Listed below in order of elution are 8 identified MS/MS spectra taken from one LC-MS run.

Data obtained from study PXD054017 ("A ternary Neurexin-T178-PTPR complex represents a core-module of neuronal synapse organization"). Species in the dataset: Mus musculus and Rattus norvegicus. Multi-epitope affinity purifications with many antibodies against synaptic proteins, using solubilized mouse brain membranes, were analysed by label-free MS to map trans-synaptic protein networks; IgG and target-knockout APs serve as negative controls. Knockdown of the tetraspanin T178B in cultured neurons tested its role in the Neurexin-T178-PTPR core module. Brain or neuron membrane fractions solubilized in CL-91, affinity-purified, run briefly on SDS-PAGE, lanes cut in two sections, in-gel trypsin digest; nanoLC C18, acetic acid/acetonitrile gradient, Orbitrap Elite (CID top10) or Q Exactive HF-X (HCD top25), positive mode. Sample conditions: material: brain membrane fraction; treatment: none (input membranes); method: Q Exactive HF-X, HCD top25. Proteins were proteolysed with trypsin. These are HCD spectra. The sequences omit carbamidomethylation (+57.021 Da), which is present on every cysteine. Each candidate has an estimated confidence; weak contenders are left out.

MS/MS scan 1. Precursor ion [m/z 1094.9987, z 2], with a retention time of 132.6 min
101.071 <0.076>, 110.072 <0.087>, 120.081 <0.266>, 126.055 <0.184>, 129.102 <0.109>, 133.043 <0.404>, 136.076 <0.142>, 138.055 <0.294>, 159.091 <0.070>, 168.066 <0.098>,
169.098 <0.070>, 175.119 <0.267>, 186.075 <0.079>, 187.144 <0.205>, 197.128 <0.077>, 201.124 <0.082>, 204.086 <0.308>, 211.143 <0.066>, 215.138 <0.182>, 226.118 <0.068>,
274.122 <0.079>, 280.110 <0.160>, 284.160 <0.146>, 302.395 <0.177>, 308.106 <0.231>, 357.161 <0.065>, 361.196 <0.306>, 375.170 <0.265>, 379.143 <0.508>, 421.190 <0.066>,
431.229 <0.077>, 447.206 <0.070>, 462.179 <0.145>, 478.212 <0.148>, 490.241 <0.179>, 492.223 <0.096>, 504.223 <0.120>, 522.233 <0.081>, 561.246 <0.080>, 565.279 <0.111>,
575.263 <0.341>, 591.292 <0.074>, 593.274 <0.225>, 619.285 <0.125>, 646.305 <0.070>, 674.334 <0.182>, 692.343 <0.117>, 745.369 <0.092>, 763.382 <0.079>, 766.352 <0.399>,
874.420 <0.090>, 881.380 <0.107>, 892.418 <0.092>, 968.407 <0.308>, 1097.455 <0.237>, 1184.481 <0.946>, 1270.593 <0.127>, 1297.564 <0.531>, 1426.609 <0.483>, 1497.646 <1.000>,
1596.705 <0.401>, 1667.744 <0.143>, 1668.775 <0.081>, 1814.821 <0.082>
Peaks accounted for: 175.119 (y1), 361.196 (y2), 490.241 (y3), 619.285 (y4), 766.352 (y5), 881.380 (y6), 968.407 (y7), 1097.455 (y8), 1184.481 (y9), 1297.564 (y10), 1426.609 (y11), 1497.646 (y12), 1596.705 (y13), 1667.744 (y14), 1814.821 (y15), 215.138 (b2), 375.170 (b3), 522.233 (b4), 593.274 (b5), 692.343 (b6), 763.382 (b7), 892.418 (b8), 197.128 (b2-18), 357.161 (b3-18), 504.223 (b4-18), 575.263 (b5-18), 674.334 (b6-18), 745.369 (b7-18), 874.420 (b8-18), 187.144 (a2), 565.279 (a5), 201.124 (IS internal), 274.122 (LC internal), 280.110 (CF-28 internal), 308.106 (CF internal), 379.143 (CFA internal), 421.190 (LCF internal), 478.212 (CFAV internal), 492.223 (LCFA internal), 120.081 (imm. F), 133.043 (imm. C(cam)), 159.091 (imm. W), 1668.775 (y14 13C)
Sequence: TLCFAVAEISESDFEEWR [confident, 99%]
Modified residues: only the fixed ones
Precursor error: +2.1 ppm

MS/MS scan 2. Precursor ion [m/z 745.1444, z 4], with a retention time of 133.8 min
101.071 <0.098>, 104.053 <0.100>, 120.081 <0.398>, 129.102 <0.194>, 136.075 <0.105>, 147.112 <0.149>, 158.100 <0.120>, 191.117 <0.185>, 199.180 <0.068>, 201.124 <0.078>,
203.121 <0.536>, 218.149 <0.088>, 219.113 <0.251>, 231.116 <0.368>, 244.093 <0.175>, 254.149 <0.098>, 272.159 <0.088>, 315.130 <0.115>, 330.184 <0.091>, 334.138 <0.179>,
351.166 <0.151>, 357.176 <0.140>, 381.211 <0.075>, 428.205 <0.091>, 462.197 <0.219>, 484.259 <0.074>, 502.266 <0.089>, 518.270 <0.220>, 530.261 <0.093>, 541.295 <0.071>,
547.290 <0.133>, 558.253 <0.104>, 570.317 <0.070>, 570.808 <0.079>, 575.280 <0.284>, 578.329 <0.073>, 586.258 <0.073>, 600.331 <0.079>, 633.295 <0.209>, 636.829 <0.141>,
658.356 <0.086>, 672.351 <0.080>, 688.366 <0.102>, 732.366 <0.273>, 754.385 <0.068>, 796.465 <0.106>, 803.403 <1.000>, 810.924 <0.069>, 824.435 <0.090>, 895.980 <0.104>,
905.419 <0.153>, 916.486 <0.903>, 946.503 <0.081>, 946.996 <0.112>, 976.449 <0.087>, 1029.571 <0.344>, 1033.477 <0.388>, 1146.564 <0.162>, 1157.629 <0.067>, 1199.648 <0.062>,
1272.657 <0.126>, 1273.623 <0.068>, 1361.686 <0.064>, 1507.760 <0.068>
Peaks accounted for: 147.112 (y1), 905.419 (y8), 976.449 (y9), 1033.477 (y10), 1146.564 (y11), 1507.760 (y14), 754.385 (y14^2+), 810.924 (y15^2+), 895.980 (y17^2+), 946.503 (y18^2+), 916.486 (y27^3+), 231.116 (b2), 330.184 (b3), 502.266 (b5), 658.356 (b7), 129.102 (y1-18), 484.259 (b5-18), 203.121 (a2), 244.093 (GGE internal), 254.149 (VTA-18 internal), 272.159 (VTA internal), 315.130 (AGGE internal), 101.071 (imm. Q), 104.053 (imm. M), 120.081 (imm. F), 946.996 (y18^2+ 13C)
Sequence: MVVTAVGVNSQTGIIFTLLGAGGEEEEKK [probable, 90%]
Modified residues: none
Precursor error: +0.2 ppm

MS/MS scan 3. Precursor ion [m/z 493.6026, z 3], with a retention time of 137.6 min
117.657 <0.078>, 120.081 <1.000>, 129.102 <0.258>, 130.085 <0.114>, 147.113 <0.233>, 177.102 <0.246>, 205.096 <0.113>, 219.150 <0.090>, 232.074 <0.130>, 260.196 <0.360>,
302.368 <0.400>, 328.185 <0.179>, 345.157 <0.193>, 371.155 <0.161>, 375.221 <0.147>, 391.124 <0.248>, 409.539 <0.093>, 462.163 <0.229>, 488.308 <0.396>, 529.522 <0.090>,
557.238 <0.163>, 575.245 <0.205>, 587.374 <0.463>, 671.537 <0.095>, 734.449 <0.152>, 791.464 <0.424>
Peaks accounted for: 147.113 (y1), 260.196 (y2), 375.221 (y3), 488.308 (y4), 587.374 (y5), 734.449 (y6), 791.464 (y7), 391.124 (b3), 462.163 (b4), 575.245 (b5), 129.102 (y1-18), 130.085 (y1-17), 557.238 (b5-18), 177.102 (GF-28 internal), 205.096 (GF internal), 232.074 (CA internal), 328.185 (VLD internal), 345.157 (CAL internal), 120.081 (imm. F)
Sequence: TECALLGFVLDLK [confident, 99%]
Modified residues: only the fixed ones
Precursor error: +0.6 ppm

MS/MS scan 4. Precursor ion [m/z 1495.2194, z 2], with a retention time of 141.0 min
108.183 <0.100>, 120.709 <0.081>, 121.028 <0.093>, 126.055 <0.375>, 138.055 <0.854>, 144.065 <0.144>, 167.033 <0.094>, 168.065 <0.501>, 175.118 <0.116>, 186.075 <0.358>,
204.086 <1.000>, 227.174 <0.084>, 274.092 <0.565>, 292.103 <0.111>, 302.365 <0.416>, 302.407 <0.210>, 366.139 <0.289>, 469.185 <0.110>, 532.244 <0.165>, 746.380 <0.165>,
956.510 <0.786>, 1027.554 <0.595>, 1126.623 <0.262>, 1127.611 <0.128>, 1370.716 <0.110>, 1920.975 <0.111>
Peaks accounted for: 175.118 (y1), 532.244 (y4), 746.380 (y6), 956.510 (y8), 1027.554 (y9), 1126.623 (y10), 1370.716 (y12), 469.185 (b4-18), 1127.611 (y10 13C)
Sequence: EWNGMMGELLSGQADMIVAPLTINNER [probable, 90%]
Modified residues: none
Precursor error: +3.3 ppm

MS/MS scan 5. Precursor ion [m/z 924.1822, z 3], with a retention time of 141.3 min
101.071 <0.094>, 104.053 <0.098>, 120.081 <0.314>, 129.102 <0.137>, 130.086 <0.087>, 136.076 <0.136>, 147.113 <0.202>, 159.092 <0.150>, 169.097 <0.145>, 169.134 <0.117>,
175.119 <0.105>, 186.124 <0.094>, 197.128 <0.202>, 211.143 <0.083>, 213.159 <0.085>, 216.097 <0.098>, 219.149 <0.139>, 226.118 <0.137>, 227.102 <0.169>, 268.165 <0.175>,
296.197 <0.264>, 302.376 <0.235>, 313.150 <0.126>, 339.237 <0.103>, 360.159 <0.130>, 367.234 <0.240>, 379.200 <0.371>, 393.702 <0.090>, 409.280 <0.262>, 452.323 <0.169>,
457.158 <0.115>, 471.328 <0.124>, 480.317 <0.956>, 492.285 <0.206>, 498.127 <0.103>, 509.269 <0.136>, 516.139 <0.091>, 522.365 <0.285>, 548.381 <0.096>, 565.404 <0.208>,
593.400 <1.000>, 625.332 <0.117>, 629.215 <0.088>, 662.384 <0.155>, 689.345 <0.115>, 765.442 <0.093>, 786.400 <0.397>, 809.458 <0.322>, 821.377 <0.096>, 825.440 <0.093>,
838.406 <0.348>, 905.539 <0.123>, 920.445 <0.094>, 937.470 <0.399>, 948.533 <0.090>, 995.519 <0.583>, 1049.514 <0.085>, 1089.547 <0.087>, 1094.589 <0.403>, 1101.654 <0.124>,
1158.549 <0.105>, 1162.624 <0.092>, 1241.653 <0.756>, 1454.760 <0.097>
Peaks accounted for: 147.113 (y1), 379.200 (y3), 492.285 (y4), 662.384 (y6), 809.458 (y7), 995.519 (y9), 1094.589 (y10), 1241.653 (y11), 1454.760 (y13), 169.097 (b2), 268.165 (b3), 367.234 (b4), 480.317 (b5), 593.400 (b6), 905.539 (b9), 1101.654 (b11), 129.102 (y1-18), 130.086 (y1-17), 339.237 (a4), 452.323 (a5), 565.404 (a6), 169.134 (PV-28 internal), 197.128 (PV internal), 211.143 (IP internal), 213.159 (VL internal), 216.097 (QS internal), 226.118 (PQ internal), 296.197 (PVV internal), 313.150 (PQS internal), 409.280 (PVVL internal), 509.269 (PQSPV internal), 522.365 (PVVLI internal), 625.332 (PVSQNV internal), 101.071 (imm. Q), 104.053 (imm. M), 120.081 (imm. F)
Sequence: APVVLIPQSPVSQNVFVADFGLITMK [confident, 99%]
Modified residues: none
Precursor error: +3.9 ppm

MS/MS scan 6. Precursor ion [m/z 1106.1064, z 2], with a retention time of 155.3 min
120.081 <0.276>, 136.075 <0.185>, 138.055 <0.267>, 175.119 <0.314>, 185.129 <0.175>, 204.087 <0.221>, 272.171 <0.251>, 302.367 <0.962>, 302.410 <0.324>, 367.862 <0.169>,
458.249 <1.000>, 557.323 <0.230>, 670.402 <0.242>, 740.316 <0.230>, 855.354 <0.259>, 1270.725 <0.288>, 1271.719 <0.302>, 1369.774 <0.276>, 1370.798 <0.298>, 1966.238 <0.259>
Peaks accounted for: 175.119 (y1), 458.249 (y3), 557.323 (y4), 670.402 (y5), 1270.725 (y11), 1369.774 (y12), 185.129 (b2), 1271.719 (y11 13C), 1370.798 (y12 13C)
Sequence: ALVDSLNEVSSALLELVPWR [probable, 90%]
Modified residues: none
Precursor error: +1.6 ppm

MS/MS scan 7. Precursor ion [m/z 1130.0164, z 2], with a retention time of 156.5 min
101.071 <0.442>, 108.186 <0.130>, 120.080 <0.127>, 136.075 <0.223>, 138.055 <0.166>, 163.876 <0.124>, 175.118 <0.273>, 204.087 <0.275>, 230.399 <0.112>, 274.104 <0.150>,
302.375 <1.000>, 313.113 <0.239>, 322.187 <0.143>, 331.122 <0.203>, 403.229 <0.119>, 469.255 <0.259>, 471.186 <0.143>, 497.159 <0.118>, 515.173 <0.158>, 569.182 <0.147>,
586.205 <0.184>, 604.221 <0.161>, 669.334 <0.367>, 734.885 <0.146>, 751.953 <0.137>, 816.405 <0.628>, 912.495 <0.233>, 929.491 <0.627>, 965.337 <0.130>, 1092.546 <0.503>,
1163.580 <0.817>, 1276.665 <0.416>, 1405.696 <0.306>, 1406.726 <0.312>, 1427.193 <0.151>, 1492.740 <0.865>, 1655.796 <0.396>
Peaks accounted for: 175.118 (y1), 322.187 (y2), 469.255 (y3), 669.334 (y5), 816.405 (y6), 929.491 (y7), 1092.546 (y8), 1163.580 (y9), 1276.665 (y10), 1405.696 (y11), 1492.740 (y12), 1655.796 (y13), 331.122 (b3), 604.221 (b6), 313.113 (b3-18), 515.173 (b5-18), 586.205 (b6-18), 965.337 (b9-18), 274.104 (SDA internal), 101.071 (imm. Q), 120.080 (imm. F), 136.075 (imm. Y)
Sequence: DSQSDAYSEIAYLFAEFFR [confident, 99%]
Modified residues: none
Precursor error: +0.6 ppm

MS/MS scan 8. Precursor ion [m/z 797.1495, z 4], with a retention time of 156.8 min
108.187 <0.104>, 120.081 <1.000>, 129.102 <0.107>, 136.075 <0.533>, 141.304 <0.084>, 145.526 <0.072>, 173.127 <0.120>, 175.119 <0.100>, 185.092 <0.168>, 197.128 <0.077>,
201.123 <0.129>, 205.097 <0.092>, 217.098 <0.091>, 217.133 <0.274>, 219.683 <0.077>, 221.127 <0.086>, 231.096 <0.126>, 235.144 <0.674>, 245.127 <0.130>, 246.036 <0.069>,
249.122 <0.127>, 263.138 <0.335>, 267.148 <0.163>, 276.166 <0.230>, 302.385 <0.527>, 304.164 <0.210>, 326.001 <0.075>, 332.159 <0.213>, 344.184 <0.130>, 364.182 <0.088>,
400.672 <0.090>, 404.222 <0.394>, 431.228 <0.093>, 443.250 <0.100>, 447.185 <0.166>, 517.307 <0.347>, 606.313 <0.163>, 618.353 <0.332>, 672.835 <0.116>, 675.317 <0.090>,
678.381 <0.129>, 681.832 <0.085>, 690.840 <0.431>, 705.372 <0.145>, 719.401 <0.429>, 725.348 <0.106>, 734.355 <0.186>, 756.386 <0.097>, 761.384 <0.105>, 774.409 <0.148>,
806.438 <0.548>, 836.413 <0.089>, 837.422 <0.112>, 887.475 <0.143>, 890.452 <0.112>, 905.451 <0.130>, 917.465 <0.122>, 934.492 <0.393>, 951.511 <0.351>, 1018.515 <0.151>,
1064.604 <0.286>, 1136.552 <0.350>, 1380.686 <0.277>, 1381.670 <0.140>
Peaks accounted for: 175.119 (y1), 276.166 (y2), 404.222 (y3), 517.307 (y4), 618.353 (y5), 719.401 (y6), 806.438 (y7), 934.492 (y8), 1136.552 (y10), 1380.686 (y12), 690.840 (y12^2+), 734.355 (y13^2+), 756.386 (y27^4+), 263.138 (b2), 364.182 (b3), 606.313 (b5), 705.372 (b6), 836.413 (b7), 917.465 (y8-17), 681.832 (y12-18^2+), 725.348 (y13-18^2+), 245.127 (b2-18), 905.451 (b8-18), 1018.515 (b9-18), 235.144 (a2), 173.127 (VT-28 internal), 185.092 (SP internal), 201.123 (VT internal), 221.127 (TF-28 internal), 231.096 (TE internal), 249.122 (TF internal), 332.159 (MSI internal), 344.184 (TEI internal), 431.228 (IVMS internal), 443.250 (VTEI internal), 447.185 (PFSD internal), 120.081 (imm. F), 136.075 (imm. Y), 1381.670 (y12 13C)
Sequence: YVTEIVMSIVTTFFSSPFSDQSTTLQTR [confident, 99%]
Modified residues: none
Precursor error: +1.6 ppm
Likely also present: FGVIYYDINQIITTAVMTLSK/3 at m/z 797.43, with 205.097 (b2), 304.164 (b3), 678.381 (y6), 951.511 (y9), 1064.604 (y10)